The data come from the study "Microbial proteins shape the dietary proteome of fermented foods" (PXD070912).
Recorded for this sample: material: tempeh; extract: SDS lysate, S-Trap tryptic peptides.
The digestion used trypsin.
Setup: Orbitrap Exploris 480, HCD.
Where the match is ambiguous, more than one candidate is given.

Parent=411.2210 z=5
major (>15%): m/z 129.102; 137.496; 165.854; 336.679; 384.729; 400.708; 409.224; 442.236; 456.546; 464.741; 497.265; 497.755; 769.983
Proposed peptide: RGSRSQQQLQDSHQKIR
Confidence: fairly confident, 90%
PTMs: none
Molecular formula: C82H142N34O28
Theoretical neutral mass: 2051.0733 Da
Mass error: -2.3 ppm
Order not fixed by the main ion series: R1-Q6, L9-Q10, S12-R17
Marked peaks: 336.679 (b6++), 384.729 (y6++), 400.708 (b7++), 442.236 (y7++), 464.741 (b8++), 497.265 (y8-H2O++), 497.755 (y8-NH3++)